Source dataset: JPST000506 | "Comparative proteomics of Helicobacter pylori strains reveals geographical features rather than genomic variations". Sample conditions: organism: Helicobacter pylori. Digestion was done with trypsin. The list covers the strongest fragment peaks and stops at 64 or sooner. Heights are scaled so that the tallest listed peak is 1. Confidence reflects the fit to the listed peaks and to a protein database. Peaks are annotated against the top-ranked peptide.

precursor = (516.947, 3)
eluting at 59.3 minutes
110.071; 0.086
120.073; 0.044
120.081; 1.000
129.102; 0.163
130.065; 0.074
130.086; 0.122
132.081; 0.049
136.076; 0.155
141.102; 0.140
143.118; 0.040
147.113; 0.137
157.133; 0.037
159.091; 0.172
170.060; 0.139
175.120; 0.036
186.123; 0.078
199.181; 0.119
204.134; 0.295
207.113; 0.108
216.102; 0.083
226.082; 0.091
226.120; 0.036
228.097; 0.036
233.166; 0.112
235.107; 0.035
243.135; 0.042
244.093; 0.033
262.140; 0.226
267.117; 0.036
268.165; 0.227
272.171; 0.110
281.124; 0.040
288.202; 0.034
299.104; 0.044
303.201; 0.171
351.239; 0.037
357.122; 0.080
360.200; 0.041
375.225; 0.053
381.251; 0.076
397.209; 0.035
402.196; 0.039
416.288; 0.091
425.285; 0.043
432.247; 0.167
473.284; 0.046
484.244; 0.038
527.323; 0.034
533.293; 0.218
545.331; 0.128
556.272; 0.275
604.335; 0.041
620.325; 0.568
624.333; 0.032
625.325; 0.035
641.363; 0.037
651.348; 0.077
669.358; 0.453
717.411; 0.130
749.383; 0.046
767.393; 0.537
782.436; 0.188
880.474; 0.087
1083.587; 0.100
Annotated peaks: 120.08 (immonium F) | 129.10 (y(1)-H2O) | 130.09 (y(1)-NH3) | 147.11 (y(1)) | 186.12 (b(1)) | 207.11 (internal FS-CO) | 235.11 (internal FS) | 262.14 (y(2)) | 268.17 (internal PGL) | 375.23 (y(3)) | 381.25 (internal PGLL) | 397.21 (internal EPGL) | 402.20 (b(3)) | 432.25 (y(4)) | 533.29 (y(5)) | 556.27 (b(5)) | 620.33 (y(6)) | 641.36 (a(6)) | 651.35 (b(6)-H2O) | 669.36 (b(6)) | 749.38 (y(7)-H2O) | 767.39 (y(7)) | 782.44 (b(7)) | 880.47 (y(8))
Assignment: [+57.0215]-KSEPGLLFSTGLDK
Confidence: 65%
Other candidates: K[+57.0215]SEPGLLFSTGLDK 15%; something unlisted 20%
Localization is not certain.
Neutral mass: 1547.819 Da